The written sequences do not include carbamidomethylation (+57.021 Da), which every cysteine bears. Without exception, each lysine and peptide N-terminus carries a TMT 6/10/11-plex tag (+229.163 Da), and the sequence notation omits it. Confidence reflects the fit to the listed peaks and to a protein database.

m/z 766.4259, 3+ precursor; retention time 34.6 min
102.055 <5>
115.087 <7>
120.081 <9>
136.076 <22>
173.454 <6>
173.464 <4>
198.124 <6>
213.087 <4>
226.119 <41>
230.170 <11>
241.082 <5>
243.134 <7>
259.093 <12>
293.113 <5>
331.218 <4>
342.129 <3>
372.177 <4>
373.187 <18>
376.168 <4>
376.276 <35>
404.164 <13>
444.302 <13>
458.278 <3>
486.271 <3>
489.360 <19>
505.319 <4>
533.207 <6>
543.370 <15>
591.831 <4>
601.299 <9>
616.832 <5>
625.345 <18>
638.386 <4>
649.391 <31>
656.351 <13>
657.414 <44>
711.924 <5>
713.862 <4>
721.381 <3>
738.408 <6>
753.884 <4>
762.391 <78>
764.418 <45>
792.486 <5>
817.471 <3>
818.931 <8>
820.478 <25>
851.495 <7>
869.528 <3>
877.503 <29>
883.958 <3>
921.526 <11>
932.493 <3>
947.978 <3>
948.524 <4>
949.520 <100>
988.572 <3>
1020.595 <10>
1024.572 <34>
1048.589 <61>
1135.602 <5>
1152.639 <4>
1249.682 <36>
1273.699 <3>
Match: TLVNYEVPQFLDCLK
Confidence in the match: 0.99
Share of listed intensity explained: 76% | Taxon: Homo sapiens | Residues the ladder does not order: none
Fragment ions: 102.055 = E immonium, 120.081 = F immonium, 136.076 = Y immonium, 198.124 = internal PQ-CO, 226.119 = internal PQ, 230.170 = intact tag, 293.113 = internal YE, 331.218 = b1, 373.187 = internal PQF, 376.276 = y1, 444.302 = b2, 486.271 = internal PQFL, 489.360 = y2, 543.370 = b3, 601.299 = internal PQFLD, 616.832 = y8-NH3^2, 625.345 = y8^2, 649.391 = y3, 656.351 = y14^3, 657.414 = b4, 764.418 = y4, 792.486 = a5, 820.478 = b5, 877.503 = y5, 921.526 = a6, 932.493 = b6-NH3, 949.520 = b6, 1020.595 = a7, 1024.572 = y6, 1048.589 = b7, 1135.602 = y7-NH3, 1152.639 = y7, 1249.682 = y8, 1273.699 = b9

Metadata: The biological source of the sample is Homo sapiens. Sample details: material: sperm from semen; clinical group: normal. Cleaved with trypsin. MS2 spectra: HCD, acquired on Orbitrap Fusion.